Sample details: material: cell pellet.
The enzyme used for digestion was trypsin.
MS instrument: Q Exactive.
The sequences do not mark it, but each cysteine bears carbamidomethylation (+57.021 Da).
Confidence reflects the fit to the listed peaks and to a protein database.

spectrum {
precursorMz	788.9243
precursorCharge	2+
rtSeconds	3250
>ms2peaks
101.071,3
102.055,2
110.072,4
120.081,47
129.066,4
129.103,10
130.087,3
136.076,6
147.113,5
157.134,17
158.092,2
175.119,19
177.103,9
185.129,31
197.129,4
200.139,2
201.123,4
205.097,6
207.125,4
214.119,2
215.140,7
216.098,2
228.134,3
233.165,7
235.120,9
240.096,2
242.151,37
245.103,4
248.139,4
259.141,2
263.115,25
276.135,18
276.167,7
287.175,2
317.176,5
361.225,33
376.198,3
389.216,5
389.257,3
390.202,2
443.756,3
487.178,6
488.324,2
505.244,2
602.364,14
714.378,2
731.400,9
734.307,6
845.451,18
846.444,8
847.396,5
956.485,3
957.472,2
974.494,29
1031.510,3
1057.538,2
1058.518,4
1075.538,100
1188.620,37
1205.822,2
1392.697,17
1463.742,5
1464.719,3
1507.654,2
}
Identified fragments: 175.119 y(1), 276.167 y(2), 389.257 y(3), 488.324 y(4), 602.364 y(5), 731.400 y(6), 845.451 y(7), 974.494 y(8), 1075.538 y(9), 1188.620 y(10), 1392.697 y(12), 1463.742 y(13), 185.129 b(2), 242.151 b(3), 389.216 b(4), 846.444 b(8), 158.092 y(1)-NH3, 259.141 y(2)-NH3, 956.485 y(8)-H2O, 1057.538 y(9)-H2O, 1058.518 y(9)-NH3, 714.378 b(7)-H2O, 957.472 b(9)-H2O, 157.134 a(2), 361.225 a(4), 101.071 int. AG-CO, 129.066 int. AG, 177.103 int. GF-CO, 197.129 int. IT-H2O, 205.097 int. GF, 214.119 int. NV, 215.140 int. IT, 276.135 int. AGF, 487.178 int. ENEN, 102.055 imm. E, 120.081 imm. F
First choice: IAGFITENENVLTR
Est. probability: 99%
Modified residues: none | Elemental formula: C69H113N19O23 | Error: +5.3 ppm | Matched intensity: 80% | Bond coverage: 13 of 13 | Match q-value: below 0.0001 | From protein: UvrABC system protein A (HMPREF9195_02216, A0AA87NSN7) | Neutral mass: 1575.834 Da